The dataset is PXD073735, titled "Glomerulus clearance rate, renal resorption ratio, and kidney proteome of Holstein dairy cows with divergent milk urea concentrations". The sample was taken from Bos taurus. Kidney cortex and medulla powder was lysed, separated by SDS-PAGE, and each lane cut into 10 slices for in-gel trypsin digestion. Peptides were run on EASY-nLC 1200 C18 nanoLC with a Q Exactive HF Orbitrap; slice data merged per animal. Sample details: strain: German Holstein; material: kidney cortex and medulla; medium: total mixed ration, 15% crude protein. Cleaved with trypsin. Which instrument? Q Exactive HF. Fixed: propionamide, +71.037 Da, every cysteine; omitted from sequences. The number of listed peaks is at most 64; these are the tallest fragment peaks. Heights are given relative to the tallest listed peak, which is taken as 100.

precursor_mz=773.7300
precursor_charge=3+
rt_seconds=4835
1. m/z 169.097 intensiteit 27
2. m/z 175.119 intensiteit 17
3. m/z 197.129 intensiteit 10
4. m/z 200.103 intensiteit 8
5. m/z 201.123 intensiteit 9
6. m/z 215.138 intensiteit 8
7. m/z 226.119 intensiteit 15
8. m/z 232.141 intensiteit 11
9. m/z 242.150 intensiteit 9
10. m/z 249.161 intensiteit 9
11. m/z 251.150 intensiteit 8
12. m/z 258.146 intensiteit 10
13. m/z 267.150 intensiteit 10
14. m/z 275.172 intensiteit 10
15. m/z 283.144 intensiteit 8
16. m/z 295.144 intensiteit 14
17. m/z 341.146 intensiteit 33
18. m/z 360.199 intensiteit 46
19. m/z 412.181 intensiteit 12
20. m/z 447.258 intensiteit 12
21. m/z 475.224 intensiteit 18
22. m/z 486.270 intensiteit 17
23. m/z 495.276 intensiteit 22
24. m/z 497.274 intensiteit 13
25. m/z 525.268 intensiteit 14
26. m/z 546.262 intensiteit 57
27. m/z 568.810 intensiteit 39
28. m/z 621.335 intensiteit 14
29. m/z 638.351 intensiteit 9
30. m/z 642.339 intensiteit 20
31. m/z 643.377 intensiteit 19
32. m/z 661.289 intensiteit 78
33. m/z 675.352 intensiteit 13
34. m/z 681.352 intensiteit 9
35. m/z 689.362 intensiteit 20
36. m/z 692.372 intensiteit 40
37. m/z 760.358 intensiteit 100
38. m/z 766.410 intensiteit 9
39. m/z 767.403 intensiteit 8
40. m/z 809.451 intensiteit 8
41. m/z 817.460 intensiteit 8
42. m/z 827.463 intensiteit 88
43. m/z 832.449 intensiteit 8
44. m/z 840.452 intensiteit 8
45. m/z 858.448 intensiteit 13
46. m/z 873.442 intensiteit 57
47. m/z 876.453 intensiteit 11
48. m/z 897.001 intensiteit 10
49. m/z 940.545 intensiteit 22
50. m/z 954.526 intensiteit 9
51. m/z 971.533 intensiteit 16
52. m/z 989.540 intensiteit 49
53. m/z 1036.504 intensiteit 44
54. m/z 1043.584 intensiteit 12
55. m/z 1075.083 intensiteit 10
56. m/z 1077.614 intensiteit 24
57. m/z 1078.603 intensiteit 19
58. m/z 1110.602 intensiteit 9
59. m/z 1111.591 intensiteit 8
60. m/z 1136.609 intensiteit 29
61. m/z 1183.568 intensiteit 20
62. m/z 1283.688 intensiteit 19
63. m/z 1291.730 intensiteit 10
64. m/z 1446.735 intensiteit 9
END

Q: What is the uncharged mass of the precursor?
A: Using (m/z − 1.00728) × 3, the mass is 2318.168 Da.

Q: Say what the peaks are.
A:
y1	175.119
y2	232.141
y3	360.199
y4	475.224
y5	546.262
y6	661.289
y7	760.358
y8	873.442
y9	1036.504
y10	1183.568
b2	242.150
b5	621.335
b6	692.372
b8	876.453
b9	989.540
b9 2+	495.276
b10	1136.609
b10 2+	568.810
b11	1283.688
b11 2+	642.339
b12	1446.735
b6-NH3	675.352
b8-H2O	858.448
b9-H2O	971.533
b9-H2O 2+	486.270
internal AP	169.097
internal SI	201.123
internal LH	251.150
internal FF-CO	267.150
internal FF	295.144

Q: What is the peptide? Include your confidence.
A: QLHELAPSIFFYLVDADQGR 0.99

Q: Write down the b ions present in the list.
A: b2, b5, b6, b8, b9, b10, b11 and b12.

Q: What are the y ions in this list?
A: y1, y2, y3, y4, y5, y6, y7, y8, y9 and y10.